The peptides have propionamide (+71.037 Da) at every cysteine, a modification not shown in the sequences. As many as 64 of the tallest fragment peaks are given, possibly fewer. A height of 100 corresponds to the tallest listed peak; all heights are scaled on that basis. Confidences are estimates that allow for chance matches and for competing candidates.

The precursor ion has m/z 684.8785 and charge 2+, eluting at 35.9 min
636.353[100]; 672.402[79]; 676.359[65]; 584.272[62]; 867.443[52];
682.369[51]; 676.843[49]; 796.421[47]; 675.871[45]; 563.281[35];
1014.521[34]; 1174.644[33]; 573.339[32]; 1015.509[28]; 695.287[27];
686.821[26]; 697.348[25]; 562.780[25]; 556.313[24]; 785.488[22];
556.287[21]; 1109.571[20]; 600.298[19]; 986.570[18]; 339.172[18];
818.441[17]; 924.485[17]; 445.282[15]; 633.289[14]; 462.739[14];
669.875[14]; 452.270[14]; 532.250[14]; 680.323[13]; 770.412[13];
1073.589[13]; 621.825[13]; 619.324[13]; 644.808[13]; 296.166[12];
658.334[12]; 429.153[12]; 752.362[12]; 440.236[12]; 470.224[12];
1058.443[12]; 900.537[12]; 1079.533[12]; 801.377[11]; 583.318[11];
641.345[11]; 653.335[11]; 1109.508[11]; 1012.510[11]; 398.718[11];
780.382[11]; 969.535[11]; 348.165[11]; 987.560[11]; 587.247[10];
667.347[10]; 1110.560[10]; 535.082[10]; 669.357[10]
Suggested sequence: PPTSSNIVQGQIK [very high]
Modified residues: none; Error: +1.1 ppm; Explained intensity: 48%; Backbone bonds with an ion: 10 of 12; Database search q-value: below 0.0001; Protein: WD repeat-containing protein 7 (WDR7, Q9Y4E6); Observed mass: 1367.742 Da; Residues whose order the peaks leave open: G10-Q11, I12-K13
Ion assignments: y4 at 445.282, y5 at 573.339, y6 at 672.402, y7 at 785.488, y9 at 986.570, y10 at 1073.589, y11 at 1174.644, y12++ at 636.353, b3 at 296.166, b5 at 470.224, b6 at 584.272, b7 at 697.348, b8 at 796.421, b9 at 924.485, b11 at 1109.571, y5-NH3 at 556.313, y9-NH3 at 969.535, b7-NH3 at 680.323, a7 at 669.357, precursor-H2O++ at 675.871, precursor-NH3++ at 676.359, internal-PTSSNI at 600.298

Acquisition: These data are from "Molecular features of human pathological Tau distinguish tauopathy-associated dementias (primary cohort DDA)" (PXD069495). Origin (species): Homo sapiens. Sample conditions: material: cerebral cortex; clinical group: chronic traumatic encephalopathy; extract: sarkosyl-insoluble fraction. Peptides were produced with trypsin as the protease. Analysis was carried out on timsTOF Pro.